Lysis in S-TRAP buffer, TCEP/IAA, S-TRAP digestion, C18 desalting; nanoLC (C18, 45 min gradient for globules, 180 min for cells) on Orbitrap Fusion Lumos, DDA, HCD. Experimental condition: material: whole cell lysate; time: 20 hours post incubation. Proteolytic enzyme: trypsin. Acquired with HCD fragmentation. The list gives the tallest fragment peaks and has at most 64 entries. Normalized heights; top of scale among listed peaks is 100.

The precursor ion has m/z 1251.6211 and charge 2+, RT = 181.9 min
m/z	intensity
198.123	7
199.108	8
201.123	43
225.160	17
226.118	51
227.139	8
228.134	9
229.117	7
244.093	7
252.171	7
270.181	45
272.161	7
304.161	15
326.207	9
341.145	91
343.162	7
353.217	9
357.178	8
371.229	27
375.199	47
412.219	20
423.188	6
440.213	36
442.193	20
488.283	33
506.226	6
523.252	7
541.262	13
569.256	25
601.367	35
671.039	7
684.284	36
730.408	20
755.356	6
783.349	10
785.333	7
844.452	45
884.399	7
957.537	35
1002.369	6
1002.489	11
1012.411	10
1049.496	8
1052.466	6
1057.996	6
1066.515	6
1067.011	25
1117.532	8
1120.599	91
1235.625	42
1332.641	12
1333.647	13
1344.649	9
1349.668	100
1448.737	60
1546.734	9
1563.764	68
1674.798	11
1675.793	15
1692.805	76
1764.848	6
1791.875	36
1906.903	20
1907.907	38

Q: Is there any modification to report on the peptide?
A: Nope.

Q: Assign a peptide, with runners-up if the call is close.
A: GIVTPQDVEDVNDYLNELLAER [near certain, 99%]

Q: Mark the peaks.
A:
ion	m/z
y11	1349.668
y9	1120.599
int PQD	341.145
y14	1692.805
y13	1563.764
y12	1448.737
int PQ	226.118
y3	375.199
y7	844.452
b3	270.181
int VT	201.123
y10	1235.625
y16 13C	1907.907
y15	1791.875
int PQDVED	684.284
int PQDV	440.213
y8	957.537
y5	601.367
y4	488.283
b4	371.229
int PQDVE	569.256
y16	1906.903
y6	730.408
int TPQD	442.193
y14-NH3	1675.793
y2	304.161
y11-NH3 13C	1333.647
y11-NH3	1332.641
y14-H2O	1674.798
y13-NH3	1546.734
int LN	228.134
b4-H2O	353.217
int LNE	357.178
int TP	199.108
int QD	244.093
b3-H2O	252.171
int PQ-CO	198.123
int QDV	343.162
int VE	229.117
int NDYL	506.226
y18^2	1066.515
y18-NH3^2	1057.996

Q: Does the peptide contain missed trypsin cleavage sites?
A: No missed cleavages.

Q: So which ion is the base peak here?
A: m/z 1349.668 is y11: the last 11 residues (NDYLNELLAER), charge 1+.

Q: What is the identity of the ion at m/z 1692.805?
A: The annotation at m/z 1692.805 is y14, which stands for the last 14 residues (EDVNDYLNELLAER), charge 1+.